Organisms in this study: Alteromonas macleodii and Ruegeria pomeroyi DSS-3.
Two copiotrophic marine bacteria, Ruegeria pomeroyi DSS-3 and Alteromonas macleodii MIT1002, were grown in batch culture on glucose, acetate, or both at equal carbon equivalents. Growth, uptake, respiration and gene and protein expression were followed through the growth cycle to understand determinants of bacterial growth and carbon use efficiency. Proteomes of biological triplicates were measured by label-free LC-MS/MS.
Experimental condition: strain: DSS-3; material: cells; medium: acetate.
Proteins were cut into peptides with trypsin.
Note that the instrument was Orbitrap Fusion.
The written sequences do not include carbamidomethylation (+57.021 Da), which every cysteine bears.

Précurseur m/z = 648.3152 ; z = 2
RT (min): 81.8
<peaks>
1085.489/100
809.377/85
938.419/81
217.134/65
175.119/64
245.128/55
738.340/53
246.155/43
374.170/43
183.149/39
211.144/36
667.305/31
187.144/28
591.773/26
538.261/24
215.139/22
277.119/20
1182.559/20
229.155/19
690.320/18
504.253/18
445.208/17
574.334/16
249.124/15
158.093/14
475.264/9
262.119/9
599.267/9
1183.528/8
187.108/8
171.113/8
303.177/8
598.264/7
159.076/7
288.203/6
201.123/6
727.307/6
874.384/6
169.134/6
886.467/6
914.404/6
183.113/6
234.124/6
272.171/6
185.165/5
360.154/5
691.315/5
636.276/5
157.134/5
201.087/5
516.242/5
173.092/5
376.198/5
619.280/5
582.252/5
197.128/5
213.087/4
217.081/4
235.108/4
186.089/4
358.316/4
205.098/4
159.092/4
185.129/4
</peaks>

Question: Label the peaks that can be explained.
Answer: 175.12 is y1, 246.16 is y2, 538.26 is y4, 667.31 is y5, 738.34 is y6, 809.38 is y7, 938.42 is y8, 1085.49 is y9, 591.77 is y10 2+, 211.14 is b2, 158.09 is y1-NH3, 183.15 is a2, 173.09 is EA-CO internal, 201.09 is EA internal, 217.13 is PF-CO internal, 245.13 is PF internal, 249.12 is FE-CO internal, 277.12 is FE internal, 374.17 is PFE internal, 445.21 is PFEA internal, 516.24 is PFEAA internal

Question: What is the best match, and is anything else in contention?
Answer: LPFEAAEYEAR
P(correct): 99%
Other possibilities: none

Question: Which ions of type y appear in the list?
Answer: y1, y2, y4, y5, y6, y7, y8, y9 and y10.

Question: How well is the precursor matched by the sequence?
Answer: m/z (calc) = 648.3170; error = -2.7 ppm.